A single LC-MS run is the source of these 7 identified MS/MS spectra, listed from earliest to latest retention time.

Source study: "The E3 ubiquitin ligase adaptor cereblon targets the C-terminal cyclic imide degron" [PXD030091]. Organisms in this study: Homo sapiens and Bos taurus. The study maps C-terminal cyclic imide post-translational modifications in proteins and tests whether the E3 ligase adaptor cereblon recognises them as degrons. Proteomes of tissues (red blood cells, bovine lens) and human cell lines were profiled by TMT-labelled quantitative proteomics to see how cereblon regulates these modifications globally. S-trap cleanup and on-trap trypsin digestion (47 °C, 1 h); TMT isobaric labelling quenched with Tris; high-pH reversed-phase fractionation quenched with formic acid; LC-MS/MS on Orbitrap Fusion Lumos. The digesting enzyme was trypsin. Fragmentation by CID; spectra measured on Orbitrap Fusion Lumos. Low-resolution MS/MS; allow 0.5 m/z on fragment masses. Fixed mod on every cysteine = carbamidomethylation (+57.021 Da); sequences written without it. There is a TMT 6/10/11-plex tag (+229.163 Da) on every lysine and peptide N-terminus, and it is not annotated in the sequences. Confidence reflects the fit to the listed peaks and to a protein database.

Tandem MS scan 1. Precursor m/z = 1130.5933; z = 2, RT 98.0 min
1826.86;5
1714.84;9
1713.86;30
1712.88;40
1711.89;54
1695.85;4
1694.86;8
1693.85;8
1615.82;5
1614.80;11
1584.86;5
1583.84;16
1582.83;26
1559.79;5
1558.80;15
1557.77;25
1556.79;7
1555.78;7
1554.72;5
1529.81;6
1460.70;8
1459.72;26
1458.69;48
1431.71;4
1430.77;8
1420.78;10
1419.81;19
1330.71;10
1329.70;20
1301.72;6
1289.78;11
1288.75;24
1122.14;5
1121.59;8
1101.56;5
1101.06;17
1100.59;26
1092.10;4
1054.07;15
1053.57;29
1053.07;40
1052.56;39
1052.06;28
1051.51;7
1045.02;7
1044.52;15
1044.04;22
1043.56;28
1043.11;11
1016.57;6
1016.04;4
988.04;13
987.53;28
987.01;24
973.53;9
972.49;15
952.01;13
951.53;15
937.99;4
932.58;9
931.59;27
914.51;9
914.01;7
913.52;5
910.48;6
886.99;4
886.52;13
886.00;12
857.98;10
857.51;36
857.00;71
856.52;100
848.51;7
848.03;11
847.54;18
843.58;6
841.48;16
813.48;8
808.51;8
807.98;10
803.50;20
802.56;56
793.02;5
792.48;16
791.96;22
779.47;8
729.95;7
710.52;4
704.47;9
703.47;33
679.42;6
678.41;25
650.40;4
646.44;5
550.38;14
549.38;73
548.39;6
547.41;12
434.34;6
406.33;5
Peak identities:
547.41: y5
646.44: y6 +V
703.47: y7 +G
802.56: y8 +V
931.59: y9 +E
1288.75: y10 +K
1419.81: y11 +M
710.52: y11^2
1582.83: y12 +Y
791.96: y12^2
1711.89: y13 +E
856.52: y13^2
1826.86: y14 +D
914.01: y14^2
434.34: b2 +GF
549.38: b3 +D
678.41: b4 +E
841.48: b5 +Y
972.49: b6 +M
1329.70: b7 +K
1458.69: b8 +E
729.95: b8^2
1557.77: b9 +V
779.47: b9^2
1614.80: b10 +G
807.98: b10^2
886.00: b12^2 +VG
951.53: b13^2 +M
987.01: b14^2 +A
1043.56: b15^2 +L
913.52: y9-H2O
1693.85: y13-H2O
406.33: a2
650.40: a4
813.48: a5
1301.72: a7
1430.77: a8
1529.81: a9
1121.59: parent-H2O^2
550.38: b3 isotope
679.42: b4 isotope
704.47: y7 isotope
803.50: y8 isotope
932.58: y9 isotope
973.53: b6 isotope
1289.78: y10 isotope
1330.71: b7 isotope
1420.78: y11 isotope
1459.72: b8 isotope
1558.80: b9 isotope
1583.84: y12 isotope
1615.82: b10 isotope
1712.88: y13 isotope
Peptide: GFDEYMKEVGVGMALR
Chance of being right: 0.99
Stretches of unproven order: G1-F2

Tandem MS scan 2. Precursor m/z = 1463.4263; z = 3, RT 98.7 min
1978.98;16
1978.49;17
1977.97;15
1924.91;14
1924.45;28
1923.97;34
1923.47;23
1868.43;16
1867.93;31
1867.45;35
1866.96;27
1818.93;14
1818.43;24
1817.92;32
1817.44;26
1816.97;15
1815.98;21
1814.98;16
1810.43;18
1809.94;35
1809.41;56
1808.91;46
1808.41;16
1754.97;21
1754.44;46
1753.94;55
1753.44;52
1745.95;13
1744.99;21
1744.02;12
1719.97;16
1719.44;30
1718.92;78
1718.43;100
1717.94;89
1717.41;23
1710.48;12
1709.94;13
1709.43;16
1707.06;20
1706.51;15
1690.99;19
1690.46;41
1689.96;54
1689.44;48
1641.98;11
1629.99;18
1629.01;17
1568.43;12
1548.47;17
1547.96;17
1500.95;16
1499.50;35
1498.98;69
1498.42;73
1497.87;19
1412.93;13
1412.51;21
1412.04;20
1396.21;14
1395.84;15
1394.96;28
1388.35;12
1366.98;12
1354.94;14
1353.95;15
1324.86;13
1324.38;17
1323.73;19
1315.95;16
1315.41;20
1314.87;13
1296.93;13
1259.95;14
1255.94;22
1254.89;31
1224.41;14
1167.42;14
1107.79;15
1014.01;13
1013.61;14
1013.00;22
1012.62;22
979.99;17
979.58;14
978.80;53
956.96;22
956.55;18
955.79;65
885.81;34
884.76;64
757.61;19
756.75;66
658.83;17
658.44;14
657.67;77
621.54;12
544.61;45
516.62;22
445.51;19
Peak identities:
621.54: y5
978.80: y6 +K
1107.79: y7 +E
1254.89: y8 +F
1353.95: y9 +V
1500.95: y10 +F
1629.01: y11 +Q
1497.87: y21^2
1923.47: y29^2
445.51: b3 +AGS
544.61: b4 +V
657.67: b5 +L
756.75: b6 +V
884.76: b7 +Q
955.79: b8 +A
1394.96: b12
1977.97: b30^2
1366.98: a12
1744.02: b15 or y26-H2O^2
757.61: b6 isotope
885.81: b7 isotope
1255.94: y8 isotope
1354.94: y9 isotope
1395.84: b12 isotope
1629.99: y11 isotope
Peptide: AGSVLVQAGPWVGYEQANCKGEQFVFEKGEYPR
Chance of being right: 0.99
Stretches of unproven order: A1-S3, G9-V12, G13-E22, G29-E30, Y31-R33

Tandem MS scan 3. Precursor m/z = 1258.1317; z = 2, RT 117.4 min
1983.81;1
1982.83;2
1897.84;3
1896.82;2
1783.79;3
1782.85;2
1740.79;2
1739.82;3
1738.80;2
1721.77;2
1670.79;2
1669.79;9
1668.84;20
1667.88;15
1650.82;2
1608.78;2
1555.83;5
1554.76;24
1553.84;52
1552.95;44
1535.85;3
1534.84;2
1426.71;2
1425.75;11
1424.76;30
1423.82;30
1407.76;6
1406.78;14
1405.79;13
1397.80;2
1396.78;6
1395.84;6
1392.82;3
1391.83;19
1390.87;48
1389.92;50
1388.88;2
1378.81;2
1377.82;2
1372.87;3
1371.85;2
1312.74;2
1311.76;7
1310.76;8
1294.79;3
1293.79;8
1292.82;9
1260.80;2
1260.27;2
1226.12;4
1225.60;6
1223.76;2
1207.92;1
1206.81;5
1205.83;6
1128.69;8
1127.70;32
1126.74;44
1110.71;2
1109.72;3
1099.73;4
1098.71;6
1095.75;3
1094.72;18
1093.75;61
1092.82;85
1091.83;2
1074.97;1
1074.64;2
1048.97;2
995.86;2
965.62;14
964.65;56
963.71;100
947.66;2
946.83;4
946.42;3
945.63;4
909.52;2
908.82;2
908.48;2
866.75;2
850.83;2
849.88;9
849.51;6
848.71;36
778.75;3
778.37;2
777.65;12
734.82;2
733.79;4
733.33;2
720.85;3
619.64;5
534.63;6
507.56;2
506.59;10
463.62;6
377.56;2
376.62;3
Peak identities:
376.62: y1 +K
463.62: y2 +S
534.63: y3 +A
720.85: y4 +W
777.65: y5 +G
908.82: y6 +M
995.86: y7 +S
1092.82: y8 +P
1389.92: y11 +PSL
1552.95: y12 +Y
1667.88: y13 +D
506.59: b2 +FE
619.64: b3 +L
733.79: b4 +N
848.71: b5 +D
963.71: b6 +D
1126.74: b7 +Y
1223.76: b8 +P
1310.76: b9 +S
1423.82: b10 +L
1074.64: y8-H2O
1371.85: y11-H2O
1372.87: y11-NH3
1534.84: y12-H2O
1535.85: y12-NH3
945.63: b6-H2O
1109.72: b7-NH3
1405.79: b10-H2O
1406.78: b10-NH3
1098.71: a7
1395.84: a10
1292.82: y10 or b9-H2O
507.56: b2 isotope
734.82: b4 isotope
849.51: b5 isotope
964.65: b6 isotope
1093.75: y8 isotope
1110.71: b7-NH3 isotope
1127.70: b7 isotope
1311.76: b9 isotope
1390.87: y11 isotope
1407.76: b10-NH3 isotope
1424.76: b10 isotope
1553.84: y12 isotope
Peptide: FELNDDYPSLPSMGWASK
Chance of being right: 0.99
Stretches of unproven order: F1-E2

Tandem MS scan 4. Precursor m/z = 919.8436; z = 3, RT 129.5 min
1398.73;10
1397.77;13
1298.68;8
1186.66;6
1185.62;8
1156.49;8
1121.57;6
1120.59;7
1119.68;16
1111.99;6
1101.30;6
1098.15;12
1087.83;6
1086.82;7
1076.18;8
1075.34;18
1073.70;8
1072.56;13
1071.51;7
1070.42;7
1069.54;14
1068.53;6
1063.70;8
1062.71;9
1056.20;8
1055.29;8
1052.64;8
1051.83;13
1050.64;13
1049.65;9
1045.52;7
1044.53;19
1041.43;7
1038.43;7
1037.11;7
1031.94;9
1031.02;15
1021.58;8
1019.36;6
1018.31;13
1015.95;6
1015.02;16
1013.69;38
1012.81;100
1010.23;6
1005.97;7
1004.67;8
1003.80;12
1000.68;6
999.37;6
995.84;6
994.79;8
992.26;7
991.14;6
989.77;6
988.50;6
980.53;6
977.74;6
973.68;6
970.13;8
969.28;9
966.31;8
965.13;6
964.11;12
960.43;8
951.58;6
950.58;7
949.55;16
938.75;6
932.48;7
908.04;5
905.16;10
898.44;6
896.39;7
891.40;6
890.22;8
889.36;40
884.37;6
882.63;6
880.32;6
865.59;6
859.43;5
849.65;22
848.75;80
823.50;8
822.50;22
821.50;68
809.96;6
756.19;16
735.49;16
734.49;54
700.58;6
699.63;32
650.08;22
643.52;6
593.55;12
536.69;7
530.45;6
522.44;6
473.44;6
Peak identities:
734.49: y4
821.50: y5 +S
949.55: y6 +Q
1062.71: y7 +L
1119.68: y8 +G
859.43: b6
1072.56: b9 +GGV
1185.62: b10 +L
593.55: b10^2
1298.68: b11 +L
650.08: b11^2
1397.77: b12 +V
699.63: b12^2
756.19: b13^2 +L
848.75: b15^2 +QG
905.16: b16^2 +L
969.28: b17^2 +Q
1012.81: b18^2 +S
932.48: y6-NH3
1003.80: b18-H2O^2
1044.53: y7-H2O or a9
735.49: y4 isotope
822.50: y5 isotope
950.58: y6 isotope
1073.70: b9 isotope
1120.59: y8 isotope
1186.66: b10 isotope
1398.73: b12 isotope
Peptide: TNELGDGGVLLVLQGLQSPTCK
Chance of being right: 0.99
Stretches of unproven order: T1-D6, G7-V9, P19-K22

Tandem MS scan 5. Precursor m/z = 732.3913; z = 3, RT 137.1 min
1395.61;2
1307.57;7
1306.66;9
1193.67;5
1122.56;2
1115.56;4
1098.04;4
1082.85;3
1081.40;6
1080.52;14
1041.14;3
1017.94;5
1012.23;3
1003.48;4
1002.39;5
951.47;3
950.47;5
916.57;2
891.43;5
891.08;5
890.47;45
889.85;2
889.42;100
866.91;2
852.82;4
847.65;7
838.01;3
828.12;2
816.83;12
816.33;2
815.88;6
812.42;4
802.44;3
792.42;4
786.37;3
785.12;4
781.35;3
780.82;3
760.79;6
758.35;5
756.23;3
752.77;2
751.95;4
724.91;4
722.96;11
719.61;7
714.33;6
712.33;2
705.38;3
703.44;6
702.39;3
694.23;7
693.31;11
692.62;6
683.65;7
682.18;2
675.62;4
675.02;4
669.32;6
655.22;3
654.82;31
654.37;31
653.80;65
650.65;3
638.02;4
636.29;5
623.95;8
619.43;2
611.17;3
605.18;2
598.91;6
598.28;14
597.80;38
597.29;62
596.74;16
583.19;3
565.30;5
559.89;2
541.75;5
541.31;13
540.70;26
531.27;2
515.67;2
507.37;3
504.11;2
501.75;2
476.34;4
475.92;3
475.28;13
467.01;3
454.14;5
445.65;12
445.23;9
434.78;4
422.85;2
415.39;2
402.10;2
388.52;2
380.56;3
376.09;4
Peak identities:
565.30: y4
636.29: y5 +A
693.31: y6 +G
792.42: y7 +V
889.42: y8 +P
445.65: y8^2
501.75: y9^2 +L
1115.56: y10 +I
623.95: y11^2 +M
802.44: b5
475.28: b6^2 +F
1080.52: b7 +M
540.70: b7^2
1193.67: b8 +I
597.29: b8^2
1306.66: b9 +L
653.80: b9^2
816.83: y14-H2O^2
1081.40: b7 isotope
1307.57: b9 isotope
Peptide: LAMQEFMILPVGAENFR
Chance of being right: 0.99
Stretches of unproven order: L1-E5, E14-R17

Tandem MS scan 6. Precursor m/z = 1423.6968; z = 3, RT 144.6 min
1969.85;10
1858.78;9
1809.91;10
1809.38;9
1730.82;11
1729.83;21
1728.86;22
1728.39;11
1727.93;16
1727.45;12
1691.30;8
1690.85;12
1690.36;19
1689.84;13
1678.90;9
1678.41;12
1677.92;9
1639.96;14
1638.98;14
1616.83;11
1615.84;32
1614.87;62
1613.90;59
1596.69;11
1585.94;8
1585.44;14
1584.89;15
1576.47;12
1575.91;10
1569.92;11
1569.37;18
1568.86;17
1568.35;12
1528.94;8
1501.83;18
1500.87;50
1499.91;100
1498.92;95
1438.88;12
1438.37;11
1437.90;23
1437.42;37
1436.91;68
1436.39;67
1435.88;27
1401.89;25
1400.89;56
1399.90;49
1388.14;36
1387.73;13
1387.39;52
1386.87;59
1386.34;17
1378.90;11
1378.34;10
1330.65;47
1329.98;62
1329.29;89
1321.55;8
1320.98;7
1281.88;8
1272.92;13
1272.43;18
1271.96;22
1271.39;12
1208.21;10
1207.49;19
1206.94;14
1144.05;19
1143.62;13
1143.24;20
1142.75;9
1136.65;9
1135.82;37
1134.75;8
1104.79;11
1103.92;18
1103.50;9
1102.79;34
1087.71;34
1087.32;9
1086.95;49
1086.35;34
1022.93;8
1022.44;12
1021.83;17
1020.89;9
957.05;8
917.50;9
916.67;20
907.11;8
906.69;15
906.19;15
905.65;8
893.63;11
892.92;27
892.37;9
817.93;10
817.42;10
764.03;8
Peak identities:
817.42: y6
916.67: y7 +V
1102.79: y8 +W
1399.90: y11 +PSL
1498.92: y12 +V
1613.90: y13 +D
1728.86: y14 +D
1568.35: y24^2
1020.89: b7
1134.75: b8 +N
1281.88: b9 +F
905.65: b12^2 +KGN
1021.83: b14^2 +TM
1086.35: b15^2 +E
1142.75: b16^2 +I
1206.94: b17^2 +Q
1271.39: b18^2 +E
1386.34: b20^2 +DD
1435.88: b21^2 +V
917.50: y7 isotope
1499.91: y12 isotope
1614.87: y13 isotope
1729.83: y14 isotope
Peptide: LCLFEGANFKGNTMEIQEDDVPSLWVYGFCDR
Chance of being right: 0.90
Stretches of unproven order: L1-A7, K10-N12, T13-M14, P22-L24, Y27-R32

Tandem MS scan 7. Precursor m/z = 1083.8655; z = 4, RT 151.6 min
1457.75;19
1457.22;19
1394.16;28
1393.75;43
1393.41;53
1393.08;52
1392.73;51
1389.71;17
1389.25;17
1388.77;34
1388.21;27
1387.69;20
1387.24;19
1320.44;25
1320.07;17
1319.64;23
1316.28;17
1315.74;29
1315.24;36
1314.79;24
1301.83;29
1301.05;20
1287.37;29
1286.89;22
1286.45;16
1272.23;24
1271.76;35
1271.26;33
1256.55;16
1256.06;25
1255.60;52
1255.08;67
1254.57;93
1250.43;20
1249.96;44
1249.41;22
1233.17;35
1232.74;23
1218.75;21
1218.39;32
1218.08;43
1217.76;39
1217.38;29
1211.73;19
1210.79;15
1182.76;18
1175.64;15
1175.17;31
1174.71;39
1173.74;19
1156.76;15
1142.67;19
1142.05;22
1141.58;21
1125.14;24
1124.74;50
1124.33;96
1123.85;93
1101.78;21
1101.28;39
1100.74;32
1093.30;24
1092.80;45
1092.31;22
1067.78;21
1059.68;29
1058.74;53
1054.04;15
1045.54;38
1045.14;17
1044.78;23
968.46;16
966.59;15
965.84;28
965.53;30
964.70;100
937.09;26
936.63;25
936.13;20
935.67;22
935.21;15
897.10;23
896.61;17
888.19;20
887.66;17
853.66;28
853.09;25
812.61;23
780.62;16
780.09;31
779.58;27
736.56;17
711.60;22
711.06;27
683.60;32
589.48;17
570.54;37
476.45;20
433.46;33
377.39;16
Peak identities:
433.46: y2 +GK
570.54: y3 +H
683.60: y4 +I
812.61: y5 +E
1058.74: y7 +FV
1173.74: y8 +D
1100.74: y15^2
1271.26: y18^2 +PED
1314.79: y19^2 +S
1388.21: y20^2 +F
1457.22: y21^2 +H
377.39: b1 +F
476.45: b2 +V
589.48: b3 +I
736.56: b4 +F
964.70: b6 +LD
711.06: b8^2 +VK
779.58: b9^2 +H
853.09: b10^2 +F
896.61: b11^2 +S
1217.76: b25^3
1123.85: b15^2 or y23^3
965.53: b6 isotope
1059.68: y7 isotope
Peptide: FVIFLDVKHFSPEDLTVKVQEDFVEIHGK
Chance of being right: 0.99
Stretches of unproven order: L5-D6, V7-K8, P12-D14, L15-E21, F23-V24, G28-K29